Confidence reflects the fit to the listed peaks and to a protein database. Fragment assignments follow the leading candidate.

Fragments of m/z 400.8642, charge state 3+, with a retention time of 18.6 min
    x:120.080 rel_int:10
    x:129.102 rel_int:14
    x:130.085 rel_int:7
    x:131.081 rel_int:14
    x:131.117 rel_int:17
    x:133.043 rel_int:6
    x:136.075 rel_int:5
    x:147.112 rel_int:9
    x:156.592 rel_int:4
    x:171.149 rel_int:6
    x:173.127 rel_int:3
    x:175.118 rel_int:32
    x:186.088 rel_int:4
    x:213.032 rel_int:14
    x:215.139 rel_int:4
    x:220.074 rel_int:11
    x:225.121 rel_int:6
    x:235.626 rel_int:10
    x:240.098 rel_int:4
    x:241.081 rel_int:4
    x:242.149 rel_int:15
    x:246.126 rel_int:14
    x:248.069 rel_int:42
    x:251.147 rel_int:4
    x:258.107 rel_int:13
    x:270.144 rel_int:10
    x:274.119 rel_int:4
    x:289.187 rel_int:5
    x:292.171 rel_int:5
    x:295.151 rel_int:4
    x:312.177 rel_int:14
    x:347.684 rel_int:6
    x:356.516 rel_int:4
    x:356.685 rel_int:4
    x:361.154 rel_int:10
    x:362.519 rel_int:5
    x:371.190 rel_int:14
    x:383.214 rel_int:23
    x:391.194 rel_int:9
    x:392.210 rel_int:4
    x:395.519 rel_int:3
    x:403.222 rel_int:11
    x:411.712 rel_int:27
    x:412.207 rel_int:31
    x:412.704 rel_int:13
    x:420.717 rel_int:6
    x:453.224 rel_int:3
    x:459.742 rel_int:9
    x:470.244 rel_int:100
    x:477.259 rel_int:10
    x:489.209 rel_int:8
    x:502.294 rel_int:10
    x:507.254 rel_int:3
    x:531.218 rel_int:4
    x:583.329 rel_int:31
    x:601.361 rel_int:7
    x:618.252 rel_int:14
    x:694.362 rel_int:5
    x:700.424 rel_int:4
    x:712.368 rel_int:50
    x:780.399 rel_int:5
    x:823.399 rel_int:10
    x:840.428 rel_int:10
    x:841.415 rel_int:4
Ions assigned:
ion	m/z
y1	175.118
y2	312.177
y2^2	156.592
y3	383.214
y4	470.244
y4^2	235.626
y5	583.329
y5^2	292.171
y6	712.368
y6^2	356.685
y7	840.428
y7^2	420.717
y8^2	477.259
b2	248.069
b3	361.154
b4	489.209
b5	618.252
y2-NH3	295.151
y4-NH3	453.224
y6-H2O	694.362
y6-H2O^2	347.684
y7-NH3	823.399
y7-H2O^2	411.712
y7-NH3^2	412.207
a2	220.074
int QE-H2O	240.098
int LQ	242.149
int C[Carbamidomethyl]L-CO	246.126
int QE	258.107
int C[Carbamidomethyl]L	274.119
int LQE	371.190
int C[Carbamidomethyl]LQE	531.218
immonium C(cam)	133.043
Candidate: SC[Carbamidomethyl]LQEISAHR (99%)
Mods: carbamidomethylation on C2 | Theoretical neutral mass: 1199.5717 Da | Share of listed intensity explained: 70% | From protein: Striatin N-terminal domain-containing protein (cash-1, A0A486WY88) | Residues: 636-645 | Precursor neutral mass: 1199.571 Da | Order not fixed by the main ion series: S1-C2

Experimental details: Organism of origin: Caenorhabditis elegans. Conditions of this sample: material: embryos; treatment: heat stress (26 °C); extract: GFP-Trap immunoprecipitation. Enzyme: trypsin. Instrument used: Orbitrap Exploris 480. Fragmentation used: HCD.